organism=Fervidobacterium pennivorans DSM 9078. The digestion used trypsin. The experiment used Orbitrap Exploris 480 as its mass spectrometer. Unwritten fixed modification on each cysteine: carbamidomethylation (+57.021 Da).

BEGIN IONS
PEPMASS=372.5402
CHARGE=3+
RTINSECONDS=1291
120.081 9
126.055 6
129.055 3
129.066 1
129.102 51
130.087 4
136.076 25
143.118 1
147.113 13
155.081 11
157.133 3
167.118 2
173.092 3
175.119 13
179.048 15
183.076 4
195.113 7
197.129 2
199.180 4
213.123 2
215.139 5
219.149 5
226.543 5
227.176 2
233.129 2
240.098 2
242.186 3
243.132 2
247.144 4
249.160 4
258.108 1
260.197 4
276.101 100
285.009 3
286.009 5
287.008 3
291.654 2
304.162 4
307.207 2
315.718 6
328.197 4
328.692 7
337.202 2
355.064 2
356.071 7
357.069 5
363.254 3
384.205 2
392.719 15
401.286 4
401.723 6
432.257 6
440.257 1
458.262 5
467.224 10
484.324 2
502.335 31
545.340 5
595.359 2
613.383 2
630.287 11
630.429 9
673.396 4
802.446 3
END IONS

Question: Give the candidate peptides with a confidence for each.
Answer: EALEQIKER (confidence 99%)

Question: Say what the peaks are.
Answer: 175.119: y1, 304.162: y2, 432.257: y3, 545.340: y4, 673.396: y5, 337.202: y5^2, 802.446: y6, 401.723: y6^2, 458.262: y7^2, 328.197: y5-H2O^2, 328.692: y5-NH3^2, 392.719: y6-H2O^2, 183.076: b2-H2O, 173.092: a2

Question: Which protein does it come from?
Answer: AAA-ATPase-like domain-containing protein (Ferpe_1723, H9UE36), residues 489 to 497.

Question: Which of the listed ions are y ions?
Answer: y1, y2, y3, y4, y5, y6 and y7.

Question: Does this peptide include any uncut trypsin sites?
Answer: The missed-cleavage count is 1, with no cut after K7.

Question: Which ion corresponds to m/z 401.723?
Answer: The identity of the m/z 401.723 peak is y6^2: the last 6 residues (EQIKER), charge 2+.